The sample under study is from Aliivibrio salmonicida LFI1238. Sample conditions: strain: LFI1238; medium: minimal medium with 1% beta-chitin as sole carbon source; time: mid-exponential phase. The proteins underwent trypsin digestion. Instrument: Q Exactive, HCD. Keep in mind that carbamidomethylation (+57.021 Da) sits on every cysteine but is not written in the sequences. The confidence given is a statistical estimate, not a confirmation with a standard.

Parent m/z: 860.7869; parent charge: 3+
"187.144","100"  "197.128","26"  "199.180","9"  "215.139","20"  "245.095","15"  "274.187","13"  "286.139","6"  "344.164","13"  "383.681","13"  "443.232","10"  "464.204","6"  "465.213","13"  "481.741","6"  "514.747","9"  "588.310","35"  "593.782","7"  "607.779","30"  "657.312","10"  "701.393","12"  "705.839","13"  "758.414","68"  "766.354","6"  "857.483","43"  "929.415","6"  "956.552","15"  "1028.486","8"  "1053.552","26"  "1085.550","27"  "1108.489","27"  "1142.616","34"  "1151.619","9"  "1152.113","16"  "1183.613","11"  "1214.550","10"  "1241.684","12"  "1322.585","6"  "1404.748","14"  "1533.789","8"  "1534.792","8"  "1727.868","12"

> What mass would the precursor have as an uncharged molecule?
The calculation (m/z − 1.00728) × 3 returns 2579.339 Da.

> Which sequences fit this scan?
TIPVPM(ox)VVGHEYVGEVVGIGQEVR
Assignment confidence: 0.99

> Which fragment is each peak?
187.144 a2+; 197.128 b2-H2O+; 215.139 b2+; 245.095 PM(ox) internal; 274.187 y2+; 286.139 VGE internal; 344.164 VPM(ox) internal; 443.232 VPM(ox)V internal; 588.310 y5+; 701.393 y6+; 758.414 y7+; 857.483 y8+; 956.552 y9+; 1053.552 y20-CH4SO++; 1085.550 y20++; 1142.616 y11+; 1151.619 y22-CH4SO++; 1152.113 y22-CH4SO++ M+1; 1183.613 y22++; 1241.684 y12+; 1404.748 y13+; 1533.789 y14+; 1534.792 y14+ M+1; 1727.868 y16+

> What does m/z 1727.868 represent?
m/z 1727.868 is labelled y16+, which refers to the last 16 residues (GHEYVGEVVGIGQEVR), charge 1+.

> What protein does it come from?
L-threonine 3-dehydrogenase (tdh, B6ESA4), residues 56 to 79.